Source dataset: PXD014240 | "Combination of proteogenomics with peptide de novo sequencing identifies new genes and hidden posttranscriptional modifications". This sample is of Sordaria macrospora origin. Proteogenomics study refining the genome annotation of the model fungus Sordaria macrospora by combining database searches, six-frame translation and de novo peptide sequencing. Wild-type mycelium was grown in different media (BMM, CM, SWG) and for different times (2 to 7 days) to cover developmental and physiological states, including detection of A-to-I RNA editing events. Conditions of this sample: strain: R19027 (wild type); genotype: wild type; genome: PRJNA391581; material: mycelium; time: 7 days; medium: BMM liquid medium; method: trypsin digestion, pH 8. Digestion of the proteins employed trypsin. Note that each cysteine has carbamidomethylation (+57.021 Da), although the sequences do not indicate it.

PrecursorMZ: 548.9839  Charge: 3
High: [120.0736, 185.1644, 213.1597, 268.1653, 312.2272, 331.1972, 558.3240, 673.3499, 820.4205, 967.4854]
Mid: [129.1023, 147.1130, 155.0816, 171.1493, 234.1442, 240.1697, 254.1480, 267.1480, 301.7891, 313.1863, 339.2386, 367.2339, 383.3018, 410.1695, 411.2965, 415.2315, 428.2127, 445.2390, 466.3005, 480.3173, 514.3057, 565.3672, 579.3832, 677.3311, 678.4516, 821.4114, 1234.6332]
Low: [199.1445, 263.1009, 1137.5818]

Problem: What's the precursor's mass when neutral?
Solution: It comes to 1643.930 Da, via (m/z − 1.00728) × 3.

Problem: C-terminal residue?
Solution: Lysine, symbol K.

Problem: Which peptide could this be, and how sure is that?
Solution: VIVVPGIFFDLNPSK
Estimated confidence: 99%

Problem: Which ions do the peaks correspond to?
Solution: 129.1023 y1-H2O, 147.1130 y1, 155.0816 int PG, 171.1493 int VV-CO, 185.1644 a2, 199.1445 int VV, 213.1597 b2, 234.1442 y2, 254.1480 int VPG, 263.1009 int FD, 268.1653 int PGI, 312.2272 b3, 313.1863 y3-H2O, 331.1972 y3, 367.2339 int VPGI, 383.3018 a4, 410.1695 int FFD, 411.2965 b4, 415.2315 int PGIF, 428.2127 y4-NH3, 445.2390 y4, 558.3240 y5, 565.3672 b6, 673.3499 y6, 677.3311 int PGIFFD, 678.4516 b7, 820.4205 y7, 967.4854 y8, 1137.5818 y10, 1234.6332 y11

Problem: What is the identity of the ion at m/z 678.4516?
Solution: At m/z 678.4516: b7, corresponding to the first 7 residues (VIVVPGI), charge 1+.

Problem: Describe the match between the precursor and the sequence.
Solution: The deviation from the calculated m/z of 548.9835 is +0.7 ppm.

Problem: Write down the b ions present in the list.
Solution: b2, b3, b4, b6 and b7.

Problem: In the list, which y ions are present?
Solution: y1, y2, y3, y4, y5, y6, y7, y8, y10 and y11.